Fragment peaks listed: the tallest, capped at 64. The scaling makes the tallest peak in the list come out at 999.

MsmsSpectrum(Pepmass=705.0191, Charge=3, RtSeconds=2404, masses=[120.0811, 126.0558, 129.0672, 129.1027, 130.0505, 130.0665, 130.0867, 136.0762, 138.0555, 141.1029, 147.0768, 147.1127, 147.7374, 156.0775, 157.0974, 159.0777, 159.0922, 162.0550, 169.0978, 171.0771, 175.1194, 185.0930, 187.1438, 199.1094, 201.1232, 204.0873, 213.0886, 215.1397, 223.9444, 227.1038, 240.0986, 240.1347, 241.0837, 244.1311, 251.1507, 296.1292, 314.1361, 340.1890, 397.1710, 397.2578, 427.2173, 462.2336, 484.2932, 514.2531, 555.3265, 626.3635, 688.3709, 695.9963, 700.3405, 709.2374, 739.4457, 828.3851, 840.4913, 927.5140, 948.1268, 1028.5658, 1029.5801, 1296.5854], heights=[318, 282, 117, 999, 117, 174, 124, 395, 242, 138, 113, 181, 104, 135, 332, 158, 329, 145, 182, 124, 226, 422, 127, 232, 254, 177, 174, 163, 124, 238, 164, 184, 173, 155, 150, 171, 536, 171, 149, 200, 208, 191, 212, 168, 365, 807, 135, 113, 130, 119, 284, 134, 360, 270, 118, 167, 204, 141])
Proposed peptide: SPELSGQEEQTSTIAASHLK (confidence 0.99)
Elemental formula: C88H145N25O35
Theoretical neutral mass: 2112.0335 Da
Precursor mass error: +0.9 ppm
Backbone bonds with an ion: 14 of 19
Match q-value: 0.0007
Order not fixed by the main ion series: S1-P2, G6-E8, E9-Q10, H18-L19
Interpreted peaks:
129.1027: y1-H2O
130.0867: y1-NH3
147.1127: y1
157.0974: a2
185.0930: b2
296.1292: b3-H2O
314.1361: b3
340.1890: internal PEL
397.2578: y3
427.2173: b4
484.2932: y4
514.2531: b5
555.3265: y5
626.3635: y6
739.4457: y7
828.3851: b8
840.4913: y8
927.5140: y9
1028.5658: y10

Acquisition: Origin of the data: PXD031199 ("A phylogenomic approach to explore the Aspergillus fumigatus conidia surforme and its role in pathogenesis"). Experimental condition: material: conidial surface peptides (trypsin shaving); medium: potato dextrose agar. Protein digestion was performed with trypsin. Data acquired on Q Exactive HF.